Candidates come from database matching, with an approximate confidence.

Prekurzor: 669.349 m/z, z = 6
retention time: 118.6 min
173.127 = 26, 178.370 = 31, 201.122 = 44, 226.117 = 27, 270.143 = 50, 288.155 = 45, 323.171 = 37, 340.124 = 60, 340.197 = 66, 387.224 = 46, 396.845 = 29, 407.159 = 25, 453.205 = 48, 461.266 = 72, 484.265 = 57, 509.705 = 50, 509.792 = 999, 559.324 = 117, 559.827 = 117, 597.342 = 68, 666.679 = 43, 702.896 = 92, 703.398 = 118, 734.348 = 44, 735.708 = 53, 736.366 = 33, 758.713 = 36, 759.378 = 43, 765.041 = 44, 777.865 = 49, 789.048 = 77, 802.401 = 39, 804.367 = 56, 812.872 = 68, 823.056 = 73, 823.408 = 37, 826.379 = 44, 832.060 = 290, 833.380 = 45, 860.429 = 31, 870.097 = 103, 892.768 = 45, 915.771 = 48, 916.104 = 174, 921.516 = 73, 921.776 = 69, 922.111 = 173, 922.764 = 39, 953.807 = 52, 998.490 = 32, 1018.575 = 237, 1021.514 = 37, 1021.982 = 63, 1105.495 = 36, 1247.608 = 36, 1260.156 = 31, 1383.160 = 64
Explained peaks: 173.127 internal SI-CO, 201.122 internal SI, 226.117 internal PQ, 270.143 internal LSS-H2O, 288.155 internal LSS, 323.171 internal PPQ, 340.124 b3, 340.197 y9+++, 387.224 internal SSLV, 453.205 b4, 461.266 y8++, 484.265 y4, 509.792 y9++, 559.324 y10++, 559.827 y10++ M+1, 597.342 y5, 702.896 y13++, 703.398 y13++ M+1, 735.708 b19+++, 789.048 b20+++, 812.872 b14++, 832.060 b21+++, 921.516 y8, 998.490 b26+++, 1018.575 y9, 1105.495 b9, 1247.608 b21++
Potential peptides:
1) DSHIWSIEHPTYSALTRPLC(cam)ELSSLVPPQVLATHR, 0.90
PTMs: carbamidomethylation on C20
Molecular formula: C179H280N50O53S
Bonds covered: 13 of 34
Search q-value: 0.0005

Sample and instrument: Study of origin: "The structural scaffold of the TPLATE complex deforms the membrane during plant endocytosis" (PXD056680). The material is from Arabidopsis thaliana. Protein digestion was performed with trypsin.